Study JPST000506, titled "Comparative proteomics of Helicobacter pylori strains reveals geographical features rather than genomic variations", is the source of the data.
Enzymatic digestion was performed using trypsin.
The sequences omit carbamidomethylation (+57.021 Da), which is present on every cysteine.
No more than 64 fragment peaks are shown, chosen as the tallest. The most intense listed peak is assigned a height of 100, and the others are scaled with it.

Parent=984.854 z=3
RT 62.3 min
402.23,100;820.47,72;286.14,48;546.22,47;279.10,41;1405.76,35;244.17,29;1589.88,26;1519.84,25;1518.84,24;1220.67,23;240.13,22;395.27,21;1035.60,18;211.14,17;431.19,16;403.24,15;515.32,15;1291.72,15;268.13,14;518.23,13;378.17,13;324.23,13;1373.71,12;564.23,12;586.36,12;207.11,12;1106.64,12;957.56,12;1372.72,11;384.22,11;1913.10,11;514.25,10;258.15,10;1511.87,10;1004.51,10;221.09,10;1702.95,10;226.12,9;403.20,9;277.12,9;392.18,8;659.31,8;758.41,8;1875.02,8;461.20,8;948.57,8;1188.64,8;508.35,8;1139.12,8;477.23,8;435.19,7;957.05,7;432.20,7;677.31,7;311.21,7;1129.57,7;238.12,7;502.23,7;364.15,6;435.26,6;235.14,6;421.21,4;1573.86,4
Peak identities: 211.14 [int PI], 258.15 [a3], 268.13 [b3-H2O], 277.12 [int FE], 279.10 [int YD], 286.14 [b3], 324.23 [int PIL], 364.15 [int SFE], 378.17 [int VYD], 384.22 [y4-H2O], 392.18 [int YDL], 395.27 [int PILA], 402.23 [y4], 431.19 [b4-H2O], 435.19 [int GVYD], 461.20 [int SFEP], 477.23 [int LSFE], 508.35 [int PILAL], 515.32 [y5], 546.22 [b5-H2O], 564.23 [b5], 586.36 [y6], 659.31 [b6-H2O], 677.31 [b6], 820.47 [y8], 948.57 [y9], 957.05 [y19^2], 1035.60 [y10], 1106.64 [y11], 1220.67 [y12], 1291.72 [y13], 1405.76 [y14], 1518.84 [y15], 1519.84 [y15 isotope], 1589.88 [y16], 1702.95 [y17], 1913.10 [y19]
Call: EGVYDLSFEPILALNANASKPHALPSAK
P(correct): 0.99
PTMs: none; Elemental formula: C134H210N34O41; Calculated mass: 2951.5393 Da; Matched intensity: 73%; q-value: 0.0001; Observed mass: 2951.540 Da; Residues whose order the peaks leave open: E1-V3, Y4-D5, S7-E9, P10-I11, P21-H22, P25-K28